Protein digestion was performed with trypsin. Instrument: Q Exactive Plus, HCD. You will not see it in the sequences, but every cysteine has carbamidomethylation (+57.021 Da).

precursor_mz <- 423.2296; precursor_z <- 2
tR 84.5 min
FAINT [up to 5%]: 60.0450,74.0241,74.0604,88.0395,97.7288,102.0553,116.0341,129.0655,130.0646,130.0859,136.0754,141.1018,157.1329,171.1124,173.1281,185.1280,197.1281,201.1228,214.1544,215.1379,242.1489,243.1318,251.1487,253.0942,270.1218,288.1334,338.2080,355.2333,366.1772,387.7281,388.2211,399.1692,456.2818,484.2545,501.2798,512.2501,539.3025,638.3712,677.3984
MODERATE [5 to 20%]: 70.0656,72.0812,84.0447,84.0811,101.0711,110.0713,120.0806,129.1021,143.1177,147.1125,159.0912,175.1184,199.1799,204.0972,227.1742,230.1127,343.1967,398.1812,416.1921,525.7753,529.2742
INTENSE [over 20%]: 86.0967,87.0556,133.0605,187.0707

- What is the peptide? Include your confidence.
  WTQLLAN
Reliability: probable

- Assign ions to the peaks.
  86.0967 imm. L/I | 133.0605 y(1) | 187.0707 y(2)-NH3 | 87.0556 imm. N | 159.0912 imm. W | 204.0972 y(2) | 101.0711 imm. Q | 416.1921 b(3) | 199.1799 int. LL-CO | 398.1812 b(3)-H2O | 343.1967 int. TQL | 529.2742 b(4) | 230.1127 int. TQ | 84.0447 imm. Q-NH3 | 227.1742 int. LL | 242.1489 int. QL | 185.1280 int. LA | 288.1334 b(2) | 270.1218 b(2)-H2O | 74.0604 imm. T | 214.1544 int. QL-CO | 157.1329 int. LA-CO | 399.1692 b(3)-NH3 | 116.0341 y(1)-NH3 | 501.2798 a(4) | 512.2501 b(4)-NH3 | 456.2818 int. TQLL | 355.2333 int. QLL

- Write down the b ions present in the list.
  b2, b3 and b4.

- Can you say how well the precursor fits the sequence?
  Calculated m/z: 423.2294; error: +0.4 ppm.